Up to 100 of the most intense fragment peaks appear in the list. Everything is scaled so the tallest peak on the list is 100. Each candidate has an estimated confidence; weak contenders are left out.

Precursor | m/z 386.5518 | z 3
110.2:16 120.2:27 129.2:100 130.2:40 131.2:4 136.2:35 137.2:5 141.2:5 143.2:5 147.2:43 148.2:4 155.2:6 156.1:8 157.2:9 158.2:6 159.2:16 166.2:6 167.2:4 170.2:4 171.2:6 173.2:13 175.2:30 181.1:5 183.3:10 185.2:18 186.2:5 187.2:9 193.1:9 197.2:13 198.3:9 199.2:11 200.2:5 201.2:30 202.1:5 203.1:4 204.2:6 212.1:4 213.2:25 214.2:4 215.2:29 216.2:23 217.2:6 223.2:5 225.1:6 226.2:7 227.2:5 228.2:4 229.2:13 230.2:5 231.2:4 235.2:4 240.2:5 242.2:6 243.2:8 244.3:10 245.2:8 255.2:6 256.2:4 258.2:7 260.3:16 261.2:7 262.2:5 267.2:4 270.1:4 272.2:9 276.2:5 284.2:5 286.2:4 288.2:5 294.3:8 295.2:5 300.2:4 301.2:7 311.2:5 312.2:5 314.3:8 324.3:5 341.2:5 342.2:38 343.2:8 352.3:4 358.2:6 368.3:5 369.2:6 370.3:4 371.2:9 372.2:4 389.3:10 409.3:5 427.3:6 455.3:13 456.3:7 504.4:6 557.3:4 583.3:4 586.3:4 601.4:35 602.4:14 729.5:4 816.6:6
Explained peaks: 147.2 [y1 +K] | 260.3 [y2 +L] | 389.3 [y3 +E] | 504.4 [y4 +D] | 601.4 [y5 +P] | 301.2 [y5^2] | 729.5 [y6 +K] | 816.6 [y7 +S] | 229.2 [b2 +VE] | 342.2 [b3 +L] | 215.2 [b4^2 +S] | 557.3 [b5 +K] | 129.2 [y1-H2O] | 371.2 [y3-H2O] | 324.3 [b3-H2O] | 201.2 [a2] | 314.3 [a3] | 602.4 [y5 iso1]
Best match: VELSKPDELK
Est. probability: 99%
Modifications: none | Formula: C51H88N12O18 | Calculated mass: 1156.6340 Da | Cleavages seen: 8 of 9 | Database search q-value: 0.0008 | Measured neutral mass: 1156.634 Da | Order taken from the database: V1-E2

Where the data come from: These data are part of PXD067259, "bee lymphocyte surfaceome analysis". Source organism: Apis mellifera. Hemolymph hemocytes pelleted, washed with EDTA-DPBS or EDTA-ABC, cell-surface shaving with trypsin 1 h at 37°C, supernatant further digested 16 h, Omix tip cleanup; nano LC (uPAC column) on Orbitrap Exploris 240, 60 min DDA shotgun. Experimental condition: material: hemocytes; extract: cell-surface tryptic shaving peptides. Protease: trypsin. Instrument and fragmentation method: Orbitrap Exploris 240, HCD. Fragments were measured at unit resolution, so match them within 0.5 m/z.